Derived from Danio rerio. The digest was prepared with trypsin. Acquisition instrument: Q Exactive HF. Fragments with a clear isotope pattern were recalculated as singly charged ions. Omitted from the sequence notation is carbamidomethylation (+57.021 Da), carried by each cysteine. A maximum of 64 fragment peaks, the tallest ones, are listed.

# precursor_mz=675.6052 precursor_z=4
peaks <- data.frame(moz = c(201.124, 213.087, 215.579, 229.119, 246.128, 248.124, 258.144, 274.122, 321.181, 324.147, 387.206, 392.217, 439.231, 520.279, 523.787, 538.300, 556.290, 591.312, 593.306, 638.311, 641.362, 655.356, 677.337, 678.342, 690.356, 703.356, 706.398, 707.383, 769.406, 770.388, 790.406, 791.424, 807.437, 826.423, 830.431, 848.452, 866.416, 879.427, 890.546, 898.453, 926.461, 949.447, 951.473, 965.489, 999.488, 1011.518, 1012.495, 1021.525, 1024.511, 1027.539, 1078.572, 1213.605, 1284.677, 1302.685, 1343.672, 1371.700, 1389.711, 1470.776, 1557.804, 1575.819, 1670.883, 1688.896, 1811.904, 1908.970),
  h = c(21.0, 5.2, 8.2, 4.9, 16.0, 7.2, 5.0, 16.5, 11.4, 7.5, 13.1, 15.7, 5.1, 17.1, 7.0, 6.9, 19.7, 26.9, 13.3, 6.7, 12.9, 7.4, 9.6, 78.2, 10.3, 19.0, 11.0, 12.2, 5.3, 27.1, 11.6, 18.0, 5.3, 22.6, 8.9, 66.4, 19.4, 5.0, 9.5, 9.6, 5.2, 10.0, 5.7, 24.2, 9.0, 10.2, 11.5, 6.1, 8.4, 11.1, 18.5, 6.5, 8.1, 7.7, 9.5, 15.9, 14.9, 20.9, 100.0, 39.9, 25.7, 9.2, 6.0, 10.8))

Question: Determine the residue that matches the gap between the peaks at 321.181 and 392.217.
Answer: The residue matching the gap of 71.036 is alanine (A), residue mass 71.037.

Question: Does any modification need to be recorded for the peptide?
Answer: Modifications to report: none.

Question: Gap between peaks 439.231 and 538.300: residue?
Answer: The gap comes to 99.069. The residue that fits is valine (V), residue mass 99.068.

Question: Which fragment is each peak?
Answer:
SL internal: 201.12
ID internal: 229.12
GLS internal: 258.14
y3: 321.18
y8-H2O++: 387.21
y4: 392.22
b4: 439.23
y5: 520.28
b5: 538.30
y6: 591.31
y7: 678.34
y14-H2O++: 690.36
y8: 791.42
y9-H2O: 830.43
y9: 848.45
y10: 1011.52
b12-H2O: 1284.68
b12: 1302.69
b13-H2O: 1371.70
b13: 1389.71
b14-H2O: 1470.78
b15-H2O: 1557.80
b15: 1575.82
b16-H2O: 1670.88
b16: 1688.90
b18: 1908.97

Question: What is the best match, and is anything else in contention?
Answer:
* ITHSVLAIDHQSSVSLYGLSAQASSK (prob. 99%)

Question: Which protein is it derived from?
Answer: Apolipoprotein Bb, tandem duplicate 1 isoform X1 (apobb.1, A0A8M2B7H0), residues 2643 to 2668.